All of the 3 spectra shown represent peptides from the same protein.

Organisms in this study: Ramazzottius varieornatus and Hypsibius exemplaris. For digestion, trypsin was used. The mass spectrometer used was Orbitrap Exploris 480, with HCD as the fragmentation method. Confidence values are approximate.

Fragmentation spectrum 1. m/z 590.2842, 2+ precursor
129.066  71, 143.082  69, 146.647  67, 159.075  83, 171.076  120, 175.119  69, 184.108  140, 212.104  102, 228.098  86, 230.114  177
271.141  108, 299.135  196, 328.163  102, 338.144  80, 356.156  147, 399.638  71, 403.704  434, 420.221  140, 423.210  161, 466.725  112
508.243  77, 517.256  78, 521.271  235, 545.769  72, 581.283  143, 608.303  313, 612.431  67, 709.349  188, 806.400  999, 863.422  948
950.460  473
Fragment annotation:
175.119  y1
420.221  y4
521.271  y5
608.303  y6
709.349  y7
806.400  y8
403.704  y8 2+
863.422  y9
950.460  y10
129.066  b2
230.114  b3
423.210  y9-H2O 2+
466.725  y10-H2O 2+
517.256  y11-H2O 2+
212.104  b3-H2O
299.135  b4-H2O
356.156  b5-H2O
581.283  precursor-H2O 2+
159.075  int GT
Proposed peptides: {"AGTSGPTSTGTSR": "99%"}

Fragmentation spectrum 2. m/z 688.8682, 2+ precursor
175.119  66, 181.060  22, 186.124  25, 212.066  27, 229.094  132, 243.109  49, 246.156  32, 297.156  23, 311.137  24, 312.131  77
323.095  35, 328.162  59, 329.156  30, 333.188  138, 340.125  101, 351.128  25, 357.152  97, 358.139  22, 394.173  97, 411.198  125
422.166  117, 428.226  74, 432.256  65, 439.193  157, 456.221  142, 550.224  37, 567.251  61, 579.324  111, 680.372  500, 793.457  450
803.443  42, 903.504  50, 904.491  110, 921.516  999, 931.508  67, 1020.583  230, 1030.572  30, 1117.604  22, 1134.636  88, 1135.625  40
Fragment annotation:
175.119  y1
246.156  y2
333.188  y3
432.256  y4
579.324  y5
680.372  y6
793.457  y7
921.516  y8
1020.583  y9
1134.636  y10
243.109  b3
357.152  b4
456.221  b5
903.504  y8-H2O
904.491  y8-NH3
1117.604  y10-NH3
340.125  b4-NH3
439.193  b5-NH3
567.251  b6-NH3
329.156  a4
428.226  a5
229.094  int NN
328.162  int NNV
Proposed peptides: {"GANNVQITFVSAR": "99%"}

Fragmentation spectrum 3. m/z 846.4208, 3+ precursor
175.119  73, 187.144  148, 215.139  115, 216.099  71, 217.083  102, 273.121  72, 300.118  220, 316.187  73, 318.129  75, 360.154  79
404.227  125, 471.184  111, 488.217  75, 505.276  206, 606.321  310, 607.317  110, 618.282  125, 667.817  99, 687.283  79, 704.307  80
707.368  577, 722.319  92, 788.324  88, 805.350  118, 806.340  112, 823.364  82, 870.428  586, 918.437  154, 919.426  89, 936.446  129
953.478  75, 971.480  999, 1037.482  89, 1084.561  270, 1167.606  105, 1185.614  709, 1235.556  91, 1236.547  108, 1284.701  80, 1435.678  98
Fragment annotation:
175.119  y1
404.227  y3
505.276  y4
606.321  y5
707.368  y6
870.428  y7
971.480  y8
1084.561  y9
1185.614  y10
1284.701  y11
216.099  b2
360.154  b4
488.217  b5
722.319  b7
823.364  b8
936.446  b9
1037.482  b10
953.478  y8-H2O
1167.606  y10-H2O
471.184  b5-NH3
704.307  b7-H2O
805.350  b8-H2O
806.340  b8-NH3
918.437  b9-H2O
919.426  b9-NH3
1235.556  b12-H2O
1236.547  b12-NH3
1435.678  b14-H2O
187.144  int TI-CO
215.139  int TI
217.083  int TD
273.121  int SGQ
300.118  int TDT-H2O
316.187  int TIT
318.129  int TDT
Proposed peptides: {"QSSGQSFTITDTVTLTYTTTTQR": "99%"}

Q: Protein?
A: SEA domain-containing protein (RvY_16129-2, A0A1D1VXD7, Ramazzottius varieornatus).

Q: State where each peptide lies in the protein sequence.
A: AGTSGPTSTGTSR (78-90), QSSGQSFTITDTVTLTYTTTTQR (163-185), GANNVQITFVSAR (661-673).

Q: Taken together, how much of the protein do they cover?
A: 49 of 931 amino acid residues (5%).